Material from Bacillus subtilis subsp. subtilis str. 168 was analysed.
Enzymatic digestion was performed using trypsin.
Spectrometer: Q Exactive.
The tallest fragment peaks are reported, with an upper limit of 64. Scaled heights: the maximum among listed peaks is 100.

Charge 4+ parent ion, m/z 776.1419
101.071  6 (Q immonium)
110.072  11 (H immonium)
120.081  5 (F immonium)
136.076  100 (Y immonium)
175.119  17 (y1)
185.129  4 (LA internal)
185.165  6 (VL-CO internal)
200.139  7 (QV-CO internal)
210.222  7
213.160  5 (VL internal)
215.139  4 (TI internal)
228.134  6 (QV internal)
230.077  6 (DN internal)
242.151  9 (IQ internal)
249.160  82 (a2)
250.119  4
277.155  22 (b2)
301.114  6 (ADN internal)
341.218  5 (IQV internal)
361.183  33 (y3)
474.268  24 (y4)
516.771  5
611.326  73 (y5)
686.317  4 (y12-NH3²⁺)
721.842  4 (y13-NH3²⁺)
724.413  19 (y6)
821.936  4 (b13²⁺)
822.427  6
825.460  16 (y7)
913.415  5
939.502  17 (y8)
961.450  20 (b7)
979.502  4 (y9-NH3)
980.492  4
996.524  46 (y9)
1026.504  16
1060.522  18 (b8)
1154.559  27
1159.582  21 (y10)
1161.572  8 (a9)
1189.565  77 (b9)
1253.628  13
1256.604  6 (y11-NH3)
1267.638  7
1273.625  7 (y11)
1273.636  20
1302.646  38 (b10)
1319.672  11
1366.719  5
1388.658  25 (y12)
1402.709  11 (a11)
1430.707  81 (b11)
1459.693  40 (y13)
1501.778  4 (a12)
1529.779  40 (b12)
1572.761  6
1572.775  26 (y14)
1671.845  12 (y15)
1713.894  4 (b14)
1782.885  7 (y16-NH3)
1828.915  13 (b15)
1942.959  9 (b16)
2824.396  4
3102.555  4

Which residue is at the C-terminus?
R, that is, arginine.

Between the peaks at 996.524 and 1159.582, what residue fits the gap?
The two peaks differ by 163.058; this matches tyrosine (Y), residue mass 163.063.

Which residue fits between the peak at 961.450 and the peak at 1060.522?
Taking the difference yields 99.072, in agreement with valine (V), residue mass 99.068.

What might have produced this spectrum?
  YIEDFRHVEIQVLADNYGNTIHLGER (99%)